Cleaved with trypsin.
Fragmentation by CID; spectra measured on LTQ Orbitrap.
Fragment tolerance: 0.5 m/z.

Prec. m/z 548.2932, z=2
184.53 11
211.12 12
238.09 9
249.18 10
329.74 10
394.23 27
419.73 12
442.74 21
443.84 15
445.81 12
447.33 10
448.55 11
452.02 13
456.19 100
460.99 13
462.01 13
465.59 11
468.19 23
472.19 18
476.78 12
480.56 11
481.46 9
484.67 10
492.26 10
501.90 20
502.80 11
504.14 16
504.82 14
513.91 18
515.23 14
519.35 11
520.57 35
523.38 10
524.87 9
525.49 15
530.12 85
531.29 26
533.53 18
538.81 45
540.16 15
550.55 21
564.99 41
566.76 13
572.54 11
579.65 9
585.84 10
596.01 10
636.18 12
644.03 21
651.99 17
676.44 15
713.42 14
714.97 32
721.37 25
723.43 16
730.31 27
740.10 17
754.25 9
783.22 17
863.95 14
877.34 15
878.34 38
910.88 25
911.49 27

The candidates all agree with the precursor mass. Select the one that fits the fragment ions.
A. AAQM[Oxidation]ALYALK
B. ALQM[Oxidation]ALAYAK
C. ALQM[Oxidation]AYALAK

Selected: B, ALQM[Oxidation]ALAYAK.

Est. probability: 0.99
Peak labels:
m/z 452.02: y4
m/z 456.19: y8(2+)
m/z 538.81: parent-H2O(2+)
m/z 564.99: y5
m/z 636.18: y6
m/z 714.97: b7
m/z 783.22: y7
m/z 878.34: b8
m/z 911.49: y8